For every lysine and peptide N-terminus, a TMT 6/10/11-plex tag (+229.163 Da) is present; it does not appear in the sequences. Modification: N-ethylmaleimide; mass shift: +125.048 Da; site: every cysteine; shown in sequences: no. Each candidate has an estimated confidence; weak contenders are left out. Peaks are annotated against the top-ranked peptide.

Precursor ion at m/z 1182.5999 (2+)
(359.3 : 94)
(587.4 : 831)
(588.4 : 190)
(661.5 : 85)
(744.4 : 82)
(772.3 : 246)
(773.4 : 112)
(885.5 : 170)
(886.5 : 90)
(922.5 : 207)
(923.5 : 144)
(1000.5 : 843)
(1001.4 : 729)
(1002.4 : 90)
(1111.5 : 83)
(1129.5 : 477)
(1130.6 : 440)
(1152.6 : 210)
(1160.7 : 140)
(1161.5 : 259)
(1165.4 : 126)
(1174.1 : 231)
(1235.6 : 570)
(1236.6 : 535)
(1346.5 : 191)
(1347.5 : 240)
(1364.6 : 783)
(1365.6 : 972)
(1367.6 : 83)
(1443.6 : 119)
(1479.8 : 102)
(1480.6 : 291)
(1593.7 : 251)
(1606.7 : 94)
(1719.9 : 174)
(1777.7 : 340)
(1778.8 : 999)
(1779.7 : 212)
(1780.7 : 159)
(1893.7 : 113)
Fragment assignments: 922.5 is y7 | 1235.6 is y10 +PSE | 1364.6 is y11 +E | 1479.8 is y12 +D | 1777.7 is y15 +GQL | 359.3 is b1 +E | 587.4 is b3 +LD | 772.3 is b5 +GQ | 885.5 is b6 +L | 1000.5 is b7 +D | 1129.5 is b8 +E | 1347.5 is y11-NH3 | 1111.5 is b8-H2O | 744.4 is a5 | 588.4 is b3+i | 773.4 is b5+i | 886.5 is b6+i | 923.5 is y7+i | 1236.6 is y10+i
Interpretation: ELDGQLDEPSEYIQTLER (confidence 90%)
PTMs: only the fixed ones; Theoretical neutral mass: 2363.1695 Da; Precursor error: +6.6 ppm; Intensity explained: 51%; Cleavages seen: 7 of 17; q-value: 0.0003; Protein match: Nuclear pore complex protein Nup98-Nup96 (Nup98, Q6PFD9); Position in protein: 1284-1301; Organism: Mus musculus; Measured neutral mass: 2363.185 Da

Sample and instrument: The sample is from Mus musculus. Protease used: trypsin. Mass spectrometer: LTQ Orbitrap Velos. Fragmentation method: CID. MS2 resolution: low (0.5 m/z tolerance).